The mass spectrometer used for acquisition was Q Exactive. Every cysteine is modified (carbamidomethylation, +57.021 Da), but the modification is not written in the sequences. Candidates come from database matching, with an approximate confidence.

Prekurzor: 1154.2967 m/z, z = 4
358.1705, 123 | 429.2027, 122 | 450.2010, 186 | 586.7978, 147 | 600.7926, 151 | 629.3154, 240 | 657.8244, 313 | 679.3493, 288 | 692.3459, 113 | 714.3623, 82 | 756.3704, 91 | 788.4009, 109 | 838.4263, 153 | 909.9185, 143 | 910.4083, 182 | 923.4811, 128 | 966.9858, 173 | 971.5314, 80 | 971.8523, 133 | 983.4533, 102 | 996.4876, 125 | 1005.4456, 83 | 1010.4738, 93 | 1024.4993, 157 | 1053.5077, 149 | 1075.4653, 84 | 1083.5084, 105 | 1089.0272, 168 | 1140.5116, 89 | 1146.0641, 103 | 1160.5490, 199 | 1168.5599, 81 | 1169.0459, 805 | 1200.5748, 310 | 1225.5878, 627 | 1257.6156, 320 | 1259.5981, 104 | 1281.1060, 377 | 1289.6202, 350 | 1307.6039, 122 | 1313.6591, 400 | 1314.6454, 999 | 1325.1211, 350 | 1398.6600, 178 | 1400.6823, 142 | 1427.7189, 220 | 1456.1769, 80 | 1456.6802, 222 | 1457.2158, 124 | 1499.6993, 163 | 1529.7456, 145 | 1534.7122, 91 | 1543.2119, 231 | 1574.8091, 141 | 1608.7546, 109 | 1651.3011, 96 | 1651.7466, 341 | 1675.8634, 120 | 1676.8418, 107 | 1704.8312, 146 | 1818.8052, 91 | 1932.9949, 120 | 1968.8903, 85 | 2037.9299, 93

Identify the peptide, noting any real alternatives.
1) TGAQAIHPGYGFLSESSDFAQLCEDSGLTFIGPPASAIRDMGDK: very high

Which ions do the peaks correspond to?
- b4+, 358.1705
- b5+, 429.2027
- y4+, 450.2010
- b12++, 600.7926
- y12++, 629.3154
- y13++, 657.8244
- b7+, 679.3493
- b14-NH3++, 692.3459
- y14++, 714.3623
- b15-H2O++, 756.3704
- y16++, 838.4263
- b18++, 909.9185
- b18++ iso1, 910.4083
- y18++, 923.4811
- y19++, 966.9858
- b19++, 983.4533
- b10+, 996.4876
- b20-NH3++, 1010.4738
- y20++, 1024.4993
- b11+, 1053.5077
- y21++, 1089.0272
- y11+, 1160.5490
- y22++, 1169.0459
- b12+, 1200.5748
- y23++, 1225.5878
- y12+, 1257.6156
- y24-NH3++, 1281.1060
- y24++, 1289.6202
- b13+, 1313.6591
- y13+, 1314.6454
- y25++, 1325.1211
- y26++, 1398.6600
- b14+, 1400.6823
- y14+, 1427.7189
- y27++, 1456.1769
- y27++ iso1, 1456.6802
- y28++, 1499.6993
- b15+, 1529.7456
- y29-NH3++, 1534.7122
- y29++, 1543.2119
- y15+, 1574.8091
- y16+, 1675.8634
- y16+ iso1, 1676.8418
- b18+, 1818.8052
- y19+, 1932.9949

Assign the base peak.
m/z 1314.6454 is due to y13+, that is, the last 13 residues (GPPASAIRDMGDK), charge 1+.

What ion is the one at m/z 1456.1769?
The peak at m/z 1456.1769 belongs to y27++, i.e. the last 27 residues (DFAQLCEDSGLTFIGPPASAIRDMGDK), charge 2+.

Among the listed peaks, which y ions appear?
y4, y11, y12, y13, y14, y15, y16, y18, y19, y20, y21, y22, y23, y24, y25, y26, y27, y28 and y29.

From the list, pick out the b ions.
b4, b5, b7, b10, b11, b12, b13, b14, b15, b18 and b19.